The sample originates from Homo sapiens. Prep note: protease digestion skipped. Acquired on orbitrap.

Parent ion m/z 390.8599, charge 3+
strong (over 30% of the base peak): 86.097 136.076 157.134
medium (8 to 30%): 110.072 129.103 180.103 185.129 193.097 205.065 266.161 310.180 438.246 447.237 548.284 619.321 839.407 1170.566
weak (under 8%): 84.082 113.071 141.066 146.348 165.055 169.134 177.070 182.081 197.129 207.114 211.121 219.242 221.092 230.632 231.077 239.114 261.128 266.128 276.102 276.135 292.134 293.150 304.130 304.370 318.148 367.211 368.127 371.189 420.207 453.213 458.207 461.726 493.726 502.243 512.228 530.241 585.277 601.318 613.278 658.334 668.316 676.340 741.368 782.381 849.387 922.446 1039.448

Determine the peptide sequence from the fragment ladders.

Precursor neutral mass is 1169.558 Da (m/z 390.8599, charge state 3+).

y series, C-terminal end first, starting from the mass of water plus a proton (19.018):
y1 182.081: +163.063 = Y
y2 310.180: +128.099 = K
y3 447.237: +137.057 = H
y4 548.284: +101.047 = T
y5 619.321: +71.037 = A
y6 782.381: +163.060 = Y
y7 839.407: +57.026 = G
End of the y ladder to MH+: 331.16 = an unresolved gap

Reading, N- to C-terminus: (331.16 Da)GYATHKY (unresolved stretches are given as masses).

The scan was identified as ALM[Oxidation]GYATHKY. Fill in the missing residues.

Gap 331.16 -> ALM[Oxidation] (331.157)
The whole peptide comes to 1169.554 Da, against 1169.558 measured.

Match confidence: very strong, 99%
Explained peaks:
y1 182.081
y2 310.180
y3 447.237
y4 548.284
y5 619.321
y6 782.381
y7 839.407
y7^2 420.207
y8^2 493.726
b2 185.129
y2-17 293.150
y8-64 922.446
y8-64^2 461.726
a2 157.134
precursor 1170.566
internal M[Oxidation]G-28 177.070
internal GY-28 193.097
internal M[Oxidation]G 205.065
internal TH-28 211.121
internal GY 221.092
internal TH 239.114
internal LM[Oxidation] 261.128
internal HK 266.161
internal LM[Oxidation]G 318.148
internal THK 367.211
internal M[Oxidation]GY 368.127
internal ATHK 438.246
imm. K-17 84.082
imm. L/I 86.097
imm. H 110.072
imm. Y 136.076